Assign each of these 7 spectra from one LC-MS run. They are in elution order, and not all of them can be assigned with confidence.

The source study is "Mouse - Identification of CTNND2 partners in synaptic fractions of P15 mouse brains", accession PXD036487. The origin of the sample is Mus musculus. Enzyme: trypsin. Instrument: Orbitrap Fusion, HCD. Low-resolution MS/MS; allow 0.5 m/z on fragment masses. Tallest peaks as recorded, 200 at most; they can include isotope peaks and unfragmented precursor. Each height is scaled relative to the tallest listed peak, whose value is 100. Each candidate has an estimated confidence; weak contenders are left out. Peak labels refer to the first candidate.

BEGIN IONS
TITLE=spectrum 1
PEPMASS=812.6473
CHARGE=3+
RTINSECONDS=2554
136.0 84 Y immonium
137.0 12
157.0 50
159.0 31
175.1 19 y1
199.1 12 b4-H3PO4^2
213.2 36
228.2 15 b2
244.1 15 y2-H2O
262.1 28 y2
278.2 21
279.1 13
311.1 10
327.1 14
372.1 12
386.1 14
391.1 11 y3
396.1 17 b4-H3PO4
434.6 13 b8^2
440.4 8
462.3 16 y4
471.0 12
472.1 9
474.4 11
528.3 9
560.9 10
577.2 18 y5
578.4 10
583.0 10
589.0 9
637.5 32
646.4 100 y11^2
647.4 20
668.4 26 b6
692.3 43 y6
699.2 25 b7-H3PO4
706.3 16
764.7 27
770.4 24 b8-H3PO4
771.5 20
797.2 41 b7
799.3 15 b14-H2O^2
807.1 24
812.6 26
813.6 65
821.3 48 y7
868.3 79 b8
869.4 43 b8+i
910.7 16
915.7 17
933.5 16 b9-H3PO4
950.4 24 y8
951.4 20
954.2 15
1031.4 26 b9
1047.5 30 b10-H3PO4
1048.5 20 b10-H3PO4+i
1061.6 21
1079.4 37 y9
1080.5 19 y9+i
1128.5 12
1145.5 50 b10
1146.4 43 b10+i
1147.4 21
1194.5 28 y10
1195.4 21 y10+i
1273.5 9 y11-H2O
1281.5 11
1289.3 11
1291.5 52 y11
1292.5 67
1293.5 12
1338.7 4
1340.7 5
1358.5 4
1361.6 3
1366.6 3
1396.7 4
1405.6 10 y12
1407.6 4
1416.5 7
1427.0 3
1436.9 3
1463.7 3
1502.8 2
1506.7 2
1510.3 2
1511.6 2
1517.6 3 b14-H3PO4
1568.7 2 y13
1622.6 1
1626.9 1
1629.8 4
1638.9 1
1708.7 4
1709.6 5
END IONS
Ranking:
1. RAS(ph)VCAEAYNPDEEEDDAESR | 95%
Formula: C93H143N28O45PS; Monoisotopic mass: 2434.9220 Da; Precursor error: -0.8 ppm; Share of listed intensity explained: 57%

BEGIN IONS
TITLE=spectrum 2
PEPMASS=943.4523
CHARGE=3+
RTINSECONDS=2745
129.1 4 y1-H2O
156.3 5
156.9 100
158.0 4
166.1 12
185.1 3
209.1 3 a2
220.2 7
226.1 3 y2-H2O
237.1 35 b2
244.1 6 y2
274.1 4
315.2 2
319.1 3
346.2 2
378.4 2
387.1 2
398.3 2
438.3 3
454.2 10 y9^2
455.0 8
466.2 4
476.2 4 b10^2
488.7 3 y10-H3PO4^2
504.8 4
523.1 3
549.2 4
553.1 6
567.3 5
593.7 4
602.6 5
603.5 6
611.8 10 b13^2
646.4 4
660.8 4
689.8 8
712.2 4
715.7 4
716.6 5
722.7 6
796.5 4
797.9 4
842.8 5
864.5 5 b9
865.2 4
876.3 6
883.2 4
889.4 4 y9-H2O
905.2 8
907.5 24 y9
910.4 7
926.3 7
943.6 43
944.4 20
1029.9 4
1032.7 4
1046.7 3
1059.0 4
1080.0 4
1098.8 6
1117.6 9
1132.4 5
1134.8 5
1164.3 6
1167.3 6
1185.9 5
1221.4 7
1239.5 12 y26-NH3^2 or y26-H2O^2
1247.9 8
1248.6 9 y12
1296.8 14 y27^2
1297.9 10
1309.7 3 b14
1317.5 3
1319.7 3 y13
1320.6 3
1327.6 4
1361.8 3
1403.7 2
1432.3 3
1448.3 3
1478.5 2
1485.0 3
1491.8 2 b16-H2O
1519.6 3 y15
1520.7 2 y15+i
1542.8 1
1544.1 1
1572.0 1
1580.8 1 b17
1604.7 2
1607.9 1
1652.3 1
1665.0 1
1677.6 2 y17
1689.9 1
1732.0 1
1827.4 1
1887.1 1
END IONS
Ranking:
1. VHPGTSITASVTASSLASSS(ph)PPSGHSTPK | 90%
Formula: C116H191N34O46P; Monoisotopic mass: 2827.3389 Da; Precursor error: -1.4 ppm; Share of listed intensity explained: 25%

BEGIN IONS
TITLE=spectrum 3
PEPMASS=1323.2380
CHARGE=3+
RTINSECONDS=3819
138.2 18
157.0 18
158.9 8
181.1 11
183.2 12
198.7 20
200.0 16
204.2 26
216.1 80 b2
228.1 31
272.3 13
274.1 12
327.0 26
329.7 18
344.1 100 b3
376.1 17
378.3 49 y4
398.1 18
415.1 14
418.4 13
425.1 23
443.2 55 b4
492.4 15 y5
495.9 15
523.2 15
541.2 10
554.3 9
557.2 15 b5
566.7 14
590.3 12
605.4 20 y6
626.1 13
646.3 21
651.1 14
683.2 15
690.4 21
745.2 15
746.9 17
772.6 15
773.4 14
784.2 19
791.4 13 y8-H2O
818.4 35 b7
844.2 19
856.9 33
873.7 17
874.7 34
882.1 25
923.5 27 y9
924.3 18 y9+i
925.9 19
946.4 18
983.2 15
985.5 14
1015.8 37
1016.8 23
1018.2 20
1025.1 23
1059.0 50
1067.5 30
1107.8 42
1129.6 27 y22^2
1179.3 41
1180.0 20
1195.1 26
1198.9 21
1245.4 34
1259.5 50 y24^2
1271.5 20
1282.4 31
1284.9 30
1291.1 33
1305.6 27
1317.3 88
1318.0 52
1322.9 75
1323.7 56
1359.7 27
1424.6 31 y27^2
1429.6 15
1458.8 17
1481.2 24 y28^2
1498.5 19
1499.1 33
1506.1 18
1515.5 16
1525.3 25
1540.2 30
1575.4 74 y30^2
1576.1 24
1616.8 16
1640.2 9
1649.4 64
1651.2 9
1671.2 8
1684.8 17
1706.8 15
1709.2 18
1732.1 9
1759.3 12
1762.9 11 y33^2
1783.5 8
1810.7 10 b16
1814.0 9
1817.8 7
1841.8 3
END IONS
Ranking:
1. SQQVNNFTSNDVDMETDHYSNGVGETSSNGFLNGSSK isolated at M+1 | 85%
2. anything else | 15%
Formula: C162H244N48O67S; Monoisotopic mass: 3965.6882 Da; Share of listed intensity explained: 25%

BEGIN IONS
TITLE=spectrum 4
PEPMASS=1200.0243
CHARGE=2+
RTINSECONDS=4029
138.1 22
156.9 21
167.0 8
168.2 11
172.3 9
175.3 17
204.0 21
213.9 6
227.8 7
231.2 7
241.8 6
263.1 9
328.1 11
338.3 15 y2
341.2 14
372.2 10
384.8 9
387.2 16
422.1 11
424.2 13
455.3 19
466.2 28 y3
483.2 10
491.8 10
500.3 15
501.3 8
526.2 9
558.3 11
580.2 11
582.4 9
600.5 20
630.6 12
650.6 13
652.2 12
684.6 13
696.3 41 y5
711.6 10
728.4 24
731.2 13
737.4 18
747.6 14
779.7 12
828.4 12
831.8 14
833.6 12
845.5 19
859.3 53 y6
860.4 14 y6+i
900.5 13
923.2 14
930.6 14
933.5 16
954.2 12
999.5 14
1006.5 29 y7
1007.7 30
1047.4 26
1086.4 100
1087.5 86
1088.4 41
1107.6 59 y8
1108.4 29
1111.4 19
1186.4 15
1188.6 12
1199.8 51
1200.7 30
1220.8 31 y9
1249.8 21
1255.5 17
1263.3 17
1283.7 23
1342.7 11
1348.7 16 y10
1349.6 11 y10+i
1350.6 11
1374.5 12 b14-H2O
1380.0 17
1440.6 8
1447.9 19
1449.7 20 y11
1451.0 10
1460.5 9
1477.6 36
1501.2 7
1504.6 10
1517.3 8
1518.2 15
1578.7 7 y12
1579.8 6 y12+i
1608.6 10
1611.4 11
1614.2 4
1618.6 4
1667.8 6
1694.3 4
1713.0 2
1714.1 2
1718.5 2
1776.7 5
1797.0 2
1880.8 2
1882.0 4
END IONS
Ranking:
1. GTSGSEADDETQLTFYTEQYR isolated at M+1 | 99%
Formula: C101H148N26O42; Monoisotopic mass: 2397.0244 Da; Share of listed intensity explained: 20%

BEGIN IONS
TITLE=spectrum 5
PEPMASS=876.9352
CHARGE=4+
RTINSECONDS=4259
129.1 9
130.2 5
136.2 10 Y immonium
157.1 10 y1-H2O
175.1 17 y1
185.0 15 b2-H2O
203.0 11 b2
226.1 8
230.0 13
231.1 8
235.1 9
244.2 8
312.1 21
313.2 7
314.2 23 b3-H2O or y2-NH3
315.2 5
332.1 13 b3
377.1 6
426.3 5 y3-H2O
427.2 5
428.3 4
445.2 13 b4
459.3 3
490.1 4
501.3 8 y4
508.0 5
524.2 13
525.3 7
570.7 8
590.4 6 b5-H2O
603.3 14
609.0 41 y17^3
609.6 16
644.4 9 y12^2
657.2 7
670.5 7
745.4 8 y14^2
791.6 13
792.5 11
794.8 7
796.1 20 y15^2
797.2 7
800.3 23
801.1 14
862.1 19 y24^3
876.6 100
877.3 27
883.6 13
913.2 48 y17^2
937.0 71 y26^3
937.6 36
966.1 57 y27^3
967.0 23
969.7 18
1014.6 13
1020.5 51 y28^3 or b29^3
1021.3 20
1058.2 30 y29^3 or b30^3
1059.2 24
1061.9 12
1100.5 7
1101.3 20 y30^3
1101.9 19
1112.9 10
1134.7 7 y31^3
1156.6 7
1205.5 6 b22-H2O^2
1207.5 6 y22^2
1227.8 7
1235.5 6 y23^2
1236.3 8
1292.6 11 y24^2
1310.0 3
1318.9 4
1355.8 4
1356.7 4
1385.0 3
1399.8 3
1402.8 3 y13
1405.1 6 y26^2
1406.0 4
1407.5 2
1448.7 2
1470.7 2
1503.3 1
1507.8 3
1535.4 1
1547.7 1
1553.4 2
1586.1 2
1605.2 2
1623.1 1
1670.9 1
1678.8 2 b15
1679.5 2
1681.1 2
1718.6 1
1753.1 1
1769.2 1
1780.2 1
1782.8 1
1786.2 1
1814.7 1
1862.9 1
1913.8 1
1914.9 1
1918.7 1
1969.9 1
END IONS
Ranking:
1. TTELYSPQLGTKDEDPHTSDLVGGLMTDGLRR isolated at M+2 | 98%
Formula: C148H240N42O54S; Monoisotopic mass: 3501.7046 Da; Share of listed intensity explained: 45%

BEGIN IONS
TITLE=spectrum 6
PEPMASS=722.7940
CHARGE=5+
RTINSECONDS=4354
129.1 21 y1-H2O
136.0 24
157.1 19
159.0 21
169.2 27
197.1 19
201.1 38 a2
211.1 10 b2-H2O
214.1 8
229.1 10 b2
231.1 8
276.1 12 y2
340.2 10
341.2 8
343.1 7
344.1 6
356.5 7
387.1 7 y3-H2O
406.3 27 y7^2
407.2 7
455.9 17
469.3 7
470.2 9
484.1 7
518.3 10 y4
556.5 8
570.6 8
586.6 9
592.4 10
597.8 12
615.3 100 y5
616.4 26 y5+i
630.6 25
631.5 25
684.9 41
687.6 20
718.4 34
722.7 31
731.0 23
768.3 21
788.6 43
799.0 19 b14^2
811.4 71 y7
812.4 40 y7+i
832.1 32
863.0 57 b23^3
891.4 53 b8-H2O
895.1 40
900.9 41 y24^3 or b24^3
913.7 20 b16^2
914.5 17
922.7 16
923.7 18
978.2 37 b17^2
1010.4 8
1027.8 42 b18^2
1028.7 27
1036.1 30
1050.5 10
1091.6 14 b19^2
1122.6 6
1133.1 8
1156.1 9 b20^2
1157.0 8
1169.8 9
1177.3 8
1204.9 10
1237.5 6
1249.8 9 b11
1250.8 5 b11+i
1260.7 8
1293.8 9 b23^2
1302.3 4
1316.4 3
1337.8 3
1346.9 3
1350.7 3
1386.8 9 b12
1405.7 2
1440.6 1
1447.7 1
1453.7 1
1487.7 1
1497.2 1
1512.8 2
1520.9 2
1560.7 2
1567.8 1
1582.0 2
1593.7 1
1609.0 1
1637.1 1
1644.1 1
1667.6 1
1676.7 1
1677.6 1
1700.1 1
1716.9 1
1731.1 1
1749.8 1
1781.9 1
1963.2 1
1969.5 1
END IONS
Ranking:
1. DIDVVRPNIVKHPLTQEVKECDGIVPVPLEEK isolated at M+1 | 98%
Formula: C160H266N42O50S; Monoisotopic mass: 3607.9284 Da; Share of listed intensity explained: 46%

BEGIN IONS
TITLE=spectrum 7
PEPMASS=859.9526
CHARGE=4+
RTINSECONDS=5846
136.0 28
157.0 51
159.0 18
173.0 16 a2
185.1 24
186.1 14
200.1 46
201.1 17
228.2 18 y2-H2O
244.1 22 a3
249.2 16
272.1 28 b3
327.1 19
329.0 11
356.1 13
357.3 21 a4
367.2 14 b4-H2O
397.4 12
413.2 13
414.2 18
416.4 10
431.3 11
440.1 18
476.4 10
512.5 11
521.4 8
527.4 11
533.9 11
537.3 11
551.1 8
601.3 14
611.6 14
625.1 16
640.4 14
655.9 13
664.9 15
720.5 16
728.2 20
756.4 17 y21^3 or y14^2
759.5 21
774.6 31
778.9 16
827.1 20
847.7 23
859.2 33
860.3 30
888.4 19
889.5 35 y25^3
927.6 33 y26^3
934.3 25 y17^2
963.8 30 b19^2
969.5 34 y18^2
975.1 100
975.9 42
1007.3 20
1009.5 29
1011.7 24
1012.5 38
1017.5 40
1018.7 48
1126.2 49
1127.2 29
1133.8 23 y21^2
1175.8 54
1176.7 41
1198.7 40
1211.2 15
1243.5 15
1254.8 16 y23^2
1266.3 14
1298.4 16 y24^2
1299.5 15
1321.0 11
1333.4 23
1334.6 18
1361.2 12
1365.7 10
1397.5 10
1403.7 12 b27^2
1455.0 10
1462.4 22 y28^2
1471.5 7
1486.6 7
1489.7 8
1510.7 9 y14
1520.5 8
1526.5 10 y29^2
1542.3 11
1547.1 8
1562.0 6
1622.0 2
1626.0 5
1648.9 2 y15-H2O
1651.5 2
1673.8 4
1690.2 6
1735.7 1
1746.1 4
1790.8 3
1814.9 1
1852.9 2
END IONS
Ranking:
1. EAAIQGSLASLEAEQASIRHLGNQMEASLLAVK isolated at M+1 | 35%
2. anything else | 65%